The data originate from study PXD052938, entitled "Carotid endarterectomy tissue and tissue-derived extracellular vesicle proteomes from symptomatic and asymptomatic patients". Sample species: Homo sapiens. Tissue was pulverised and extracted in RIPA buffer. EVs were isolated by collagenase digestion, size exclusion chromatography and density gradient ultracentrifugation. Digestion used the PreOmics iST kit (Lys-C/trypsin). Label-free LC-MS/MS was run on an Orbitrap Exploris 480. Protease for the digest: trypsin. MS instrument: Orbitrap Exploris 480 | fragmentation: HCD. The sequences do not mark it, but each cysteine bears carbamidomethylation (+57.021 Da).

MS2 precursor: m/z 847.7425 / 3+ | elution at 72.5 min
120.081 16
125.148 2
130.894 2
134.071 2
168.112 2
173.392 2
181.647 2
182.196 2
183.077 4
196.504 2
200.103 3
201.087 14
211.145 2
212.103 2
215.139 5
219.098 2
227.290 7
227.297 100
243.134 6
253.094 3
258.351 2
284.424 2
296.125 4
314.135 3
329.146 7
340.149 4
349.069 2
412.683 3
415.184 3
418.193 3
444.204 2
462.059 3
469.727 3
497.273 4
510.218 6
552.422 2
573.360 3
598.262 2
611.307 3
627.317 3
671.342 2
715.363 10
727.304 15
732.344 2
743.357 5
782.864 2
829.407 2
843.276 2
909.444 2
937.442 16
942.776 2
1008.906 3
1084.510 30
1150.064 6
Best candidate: HDPTFEPLFPSETTLNPSLAQEA
Probability correct: 90%
Modifications: none | Chemical formula: C114H169N27O39 | Cleavages seen: 10 of 22 | Protein match: Sushi domain-containing protein 2 (SUSD2, Q9UGT4) | Cleavage: one end was not made by the enzyme
What each peak is:
120.081 16 immonium F
125.148 2 unknown
130.894 2 unknown
134.071 2 unknown
168.112 2 unknown
173.392 2 unknown
181.647 2 unknown
182.196 2 unknown
183.077 4 unknown
196.504 2 unknown
200.103 3 unknown
201.087 14 y2-H2O+
211.145 2 unknown
212.103 2 unknown
215.139 5 unknown
219.098 2 y2+
227.290 7 unknown
227.297 100 unknown
243.134 6 unknown
253.094 3 b2+
258.351 2 unknown
284.424 2 unknown
296.125 4 internal-DPT-H2O
314.135 3 internal-DPT
329.146 7 y3-H2O+
340.149 4 unknown
349.069 2 unknown
412.683 3 b7++
415.184 3 internal-PSET
418.193 3 y4+
444.204 2 unknown
462.059 3 unknown
469.727 3 unknown
497.273 4 internal-PSLAQ
510.218 6 unknown
552.422 2 unknown
573.360 3 unknown
598.262 2 b5+
611.307 3 unknown
627.317 3 unknown
671.342 2 internal-PLFPSE
715.363 10 y7+
727.304 15 b6+
732.344 2 unknown
743.357 5 unknown
782.864 2 unknown
829.407 2 y8+
843.276 2 unknown
909.444 2 a8+
937.442 16 b8+
942.776 2 unknown
1008.906 3 unknown
1084.510 30 b9+
1150.064 6 unknown